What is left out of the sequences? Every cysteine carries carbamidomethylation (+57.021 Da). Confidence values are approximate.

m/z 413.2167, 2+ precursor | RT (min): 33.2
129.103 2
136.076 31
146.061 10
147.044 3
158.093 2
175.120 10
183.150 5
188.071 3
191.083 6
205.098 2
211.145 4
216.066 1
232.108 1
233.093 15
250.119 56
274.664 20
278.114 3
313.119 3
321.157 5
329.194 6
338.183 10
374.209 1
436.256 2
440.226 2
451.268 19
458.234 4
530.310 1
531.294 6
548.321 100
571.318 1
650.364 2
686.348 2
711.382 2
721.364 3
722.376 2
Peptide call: NYPLYR, confident
Molecular formula: C39H56N10O10
Calculated monoisotopic mass: 824.4181 Da
Precursor error: +0.9 ppm
Matched intensity: 80%
Protein's organism: Homo sapiens
Neutral mass: 824.419 Da
Stretches of unproven order: none
Matched peaks: immonium Y = 136.076, y1-NH3 = 158.093, y1 = 175.120, internal PL-CO = 183.150, internal PL = 211.145, a2 = 250.119, y4^2+ = 274.664, b2 = 278.114, y2-NH3 = 321.157, y2 = 338.183, internal YPL = 374.209, y3 = 451.268, y4-H2O = 530.310, y4-NH3 = 531.294, y4 = 548.321, y5 = 711.382

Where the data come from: Sample organism: Homo sapiens. Digested with trypsin. Ions fragmented via HCD.